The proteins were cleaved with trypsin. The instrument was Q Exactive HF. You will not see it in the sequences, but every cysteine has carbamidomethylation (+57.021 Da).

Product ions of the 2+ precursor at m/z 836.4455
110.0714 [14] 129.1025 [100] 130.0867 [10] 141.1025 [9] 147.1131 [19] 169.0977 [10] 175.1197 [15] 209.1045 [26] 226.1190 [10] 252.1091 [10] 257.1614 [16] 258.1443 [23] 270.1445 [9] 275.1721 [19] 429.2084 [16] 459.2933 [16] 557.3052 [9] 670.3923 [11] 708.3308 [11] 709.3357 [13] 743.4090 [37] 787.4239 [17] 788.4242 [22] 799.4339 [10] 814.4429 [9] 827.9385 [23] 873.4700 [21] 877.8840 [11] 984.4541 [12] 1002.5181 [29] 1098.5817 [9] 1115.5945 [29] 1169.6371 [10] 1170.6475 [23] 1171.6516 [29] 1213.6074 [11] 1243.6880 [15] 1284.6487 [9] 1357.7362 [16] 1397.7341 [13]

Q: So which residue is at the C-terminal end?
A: It is lysine (K).

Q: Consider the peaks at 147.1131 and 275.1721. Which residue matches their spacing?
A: The separation is 128.0590, consistent with glutamine (Q) at residue mass 128.0586.

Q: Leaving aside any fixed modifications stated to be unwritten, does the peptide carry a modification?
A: None.

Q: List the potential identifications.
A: DAKNKLEGLEDALQK
Match probability: 90%

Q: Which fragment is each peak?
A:
129.1025	y1-H2O
130.0867	y1-NH3
147.1131	y1
257.1614	y2-H2O
258.1443	y2-NH3
275.1721	y2
429.2084	b4
459.2933	y4
557.3052	b5
670.3923	b6
799.4339	b7
827.9385	precursor-NH3 2+
873.4700	y8
1002.5181	y9
1098.5817	b10
1115.5945	y10
1213.6074	b11
1243.6880	y11
1284.6487	b12
1357.7362	y12
1397.7341	b13